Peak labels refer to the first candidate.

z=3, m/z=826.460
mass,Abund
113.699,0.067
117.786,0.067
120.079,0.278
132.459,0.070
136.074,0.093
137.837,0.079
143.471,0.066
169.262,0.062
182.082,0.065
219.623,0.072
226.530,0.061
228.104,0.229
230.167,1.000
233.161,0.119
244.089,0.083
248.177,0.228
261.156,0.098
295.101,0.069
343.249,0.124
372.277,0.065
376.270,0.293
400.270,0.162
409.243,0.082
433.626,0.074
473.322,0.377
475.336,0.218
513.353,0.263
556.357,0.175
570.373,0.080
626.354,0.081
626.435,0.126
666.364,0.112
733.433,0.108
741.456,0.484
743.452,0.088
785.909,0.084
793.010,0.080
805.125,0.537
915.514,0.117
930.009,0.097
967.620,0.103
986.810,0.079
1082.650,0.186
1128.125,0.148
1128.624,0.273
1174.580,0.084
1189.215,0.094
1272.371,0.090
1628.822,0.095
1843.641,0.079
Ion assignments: 376.270 y1, 473.322 y2, 343.249 b1, 400.270 b2, 513.353 b3, 626.435 b4, 741.456 b5, 967.620 b7, 1082.650 b8, 556.357 y3-64, 372.277 a2, 805.125 prec-64^3+, 230.167 whole tag
Shortlist:
1. [+229.1629]-LGILDLLDEEC[+57.0215]K[+229.1629]M[+15.9949]PK[+229.1629]: secure
Modified residues: a TMT 6/10/11-plex tag on the N-terminus, carbamidomethylation on C11, a TMT 6/10/11-plex tag on K12, oxidation on M13 and a TMT 6/10/11-plex tag on K15; Chemical formula: C101[13C]12H192N21[15N]3O32S2; Calculated monoisotopic mass: 2476.3890 Da; Backbone bonds with an ion: 9 of 14; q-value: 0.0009; Source protein: Unconventional myosin-Va (Myo5a, Q99104); Position in protein: 503-517; Taxon: Mus musculus; Neutral mass: 2476.358 Da; Order taken from the database: E9-M13

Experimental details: The sample was prepared from Mus musculus. The protease here was trypsin. Fragment spectra were generated by HCD and measured on Orbitrap Exploris 240.